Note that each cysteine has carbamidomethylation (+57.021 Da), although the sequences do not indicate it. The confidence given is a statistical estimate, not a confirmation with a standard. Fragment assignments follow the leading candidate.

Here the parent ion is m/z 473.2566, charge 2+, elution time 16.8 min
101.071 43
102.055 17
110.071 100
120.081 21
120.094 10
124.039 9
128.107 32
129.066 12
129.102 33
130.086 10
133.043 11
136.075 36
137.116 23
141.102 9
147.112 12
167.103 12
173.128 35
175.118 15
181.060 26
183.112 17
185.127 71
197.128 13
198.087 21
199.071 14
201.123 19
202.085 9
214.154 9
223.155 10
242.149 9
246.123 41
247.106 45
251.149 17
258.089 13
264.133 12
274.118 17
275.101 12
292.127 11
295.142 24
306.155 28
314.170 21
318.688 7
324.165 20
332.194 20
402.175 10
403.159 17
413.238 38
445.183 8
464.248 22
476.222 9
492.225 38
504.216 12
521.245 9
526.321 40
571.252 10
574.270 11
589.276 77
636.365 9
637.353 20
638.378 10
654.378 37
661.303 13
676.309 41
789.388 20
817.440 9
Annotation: 101.07 a(1) | 102.06 imm(E) | 136.08 imm(Y) | 185.13 y(1) | 264.13 a(2) | 274.12 b(2)-18 | 275.10 b(2)-17 | 292.13 b(2) | 314.17 y(2) | 318.69 y(5)-18^2+ | 402.18 b(3)-18 | 403.16 b(3)-17 | 413.24 y(3) | 464.25 prec-18^2+ | 526.32 y(4) | 636.37 y(5)-18 | 637.35 y(5)-17 | 654.38 y(5) | 817.44 y(6)
Top candidate: QYQIVER(+10) (confident, 99%)
Modified residues: a heavy SILAC label on R7 | Theoretical neutral mass: 944.4955 Da | Cleavages seen: 6 of 6 | Residues the ladder does not order: none

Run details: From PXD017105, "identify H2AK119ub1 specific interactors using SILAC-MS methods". Source species: Homo sapiens. Sample conditions: strain: HEK293T; material: nuclear extract pull-down; extract: mononucleosome pull-down, in-gel digest; bait: H2AK119ub1 mononucleosome and unmodified H2A mononucleosome mixed. Digestion enzyme: trypsin. Peptides were fragmented with HCD and the spectra were recorded on Q Exactive.